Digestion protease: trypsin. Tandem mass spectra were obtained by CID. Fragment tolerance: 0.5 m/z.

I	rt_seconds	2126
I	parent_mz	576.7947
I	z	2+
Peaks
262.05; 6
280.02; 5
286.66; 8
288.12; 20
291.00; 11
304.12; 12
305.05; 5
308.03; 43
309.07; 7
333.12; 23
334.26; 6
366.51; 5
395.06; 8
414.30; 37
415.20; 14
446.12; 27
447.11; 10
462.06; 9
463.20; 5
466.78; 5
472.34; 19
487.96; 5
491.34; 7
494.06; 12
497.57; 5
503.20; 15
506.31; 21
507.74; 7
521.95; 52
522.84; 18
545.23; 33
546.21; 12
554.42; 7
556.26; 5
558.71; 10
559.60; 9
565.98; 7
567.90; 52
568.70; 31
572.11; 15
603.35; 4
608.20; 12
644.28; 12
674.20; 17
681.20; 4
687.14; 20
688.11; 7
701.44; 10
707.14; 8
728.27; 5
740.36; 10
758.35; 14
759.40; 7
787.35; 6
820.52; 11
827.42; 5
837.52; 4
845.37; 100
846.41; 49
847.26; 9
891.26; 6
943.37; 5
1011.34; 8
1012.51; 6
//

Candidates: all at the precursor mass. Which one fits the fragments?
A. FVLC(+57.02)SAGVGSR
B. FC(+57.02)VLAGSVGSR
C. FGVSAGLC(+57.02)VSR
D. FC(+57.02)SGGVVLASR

Answer: D
b and y ions with a match: 4 for A, 5 for B, 5 for C and 15 for D.

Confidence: 0.99
Fragment annotation:
- y9, 845.37
- precursor-H2O++, 567.90
- y9 iso1, 846.41
- b2, 308.03
- y9-H2O++, 414.30
- y5, 545.23
- y4, 446.12
- y3, 333.12
- y10++, 503.20
- y8, 758.35
- y5 iso1, 546.21
- y6, 644.28
- b6, 608.20
- b2-NH3, 291.00
- y4 iso1, 447.11
- y8-H2O, 740.36
- y7, 701.44
- b3, 395.06
- b7, 707.14
- y8 iso1, 759.40
- y2, 262.05
- b9, 891.26
- y9-H2O, 827.42
- a2, 280.02